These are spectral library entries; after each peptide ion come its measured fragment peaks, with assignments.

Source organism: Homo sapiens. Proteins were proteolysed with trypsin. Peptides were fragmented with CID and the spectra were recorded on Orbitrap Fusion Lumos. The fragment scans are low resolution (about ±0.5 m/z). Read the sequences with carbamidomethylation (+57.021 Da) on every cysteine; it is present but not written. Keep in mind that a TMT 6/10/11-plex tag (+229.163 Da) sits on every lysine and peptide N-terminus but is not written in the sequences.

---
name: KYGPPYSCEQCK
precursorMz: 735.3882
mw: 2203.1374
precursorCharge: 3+
m_z: [1023.8,1024.7,771.0,699.4,582.9,835.1,714.1,1025.5,664.3,703.4,568.9,536.3,1040.5,626.4,376.3,717.4,404.3,807.5,793.5,953.4,692.5,706.4,452.9,1300.6,988.1,587.4,756.9,915.0,729.5,702.5,617.4,726.4,901.1,718.7,647.3,230.2,361.7,1015.5,723.7,704.8]
h: [1000,640,478,476,449,388,381,362,343,339,328,324,289,263,255,247,225,221,198,188,187,181,171,171,157,136,133,125,125,124,122,112,111,101,98,94,94,92,91,91]
label: [null,null,"b9^2","y9^2","b6^2","b10^2",null,null,"y3",null,null,"y2","y6","b7^2","y1",null,"b3^2","b3","y4","y5",null,"b8^2","b4^2","y8",null,"b1",null,"b11^2","precursor-H2O^3",null,"b7-H2O^2",null,null,null,"y3-NH3",null,null,null,null,null]
Reliability: 99%

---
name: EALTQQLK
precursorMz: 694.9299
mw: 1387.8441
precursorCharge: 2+
m_z: [846.6,543.3,1030.6,686.4,1230.7,1231.7,376.3,900.5,617.4,959.6,1233.7,489.4,1013.6,745.5,430.3,685.8,359.2,669.0,1234.7,644.4,1159.6,673.0,772.5,1232.7,662.8,600.4,230.2,678.8,664.8,331.2,1031.5,524.1,728.4,766.5,616.5,754.4,641.4,659.0,603.9,842.3]
h: [1000,841,827,784,707,697,608,575,570,559,554,547,545,521,521,512,495,465,441,439,407,371,348,338,301,262,258,203,195,195,192,172,161,154,152,134,133,129,123,118]
label: ["y5","b3","y7",null,null,null,"y1","b6","y3","y6",null,"y2","b7","y4","b2","precursor-H2O^2","b1",null,null,"b4",null,null,"b5",null,null,"y3-NH3",null,null,null,"a1","y7 M+1",null,"y4-NH3",null,null,"b5-H2O",null,null,null,null]
Reliability: 99%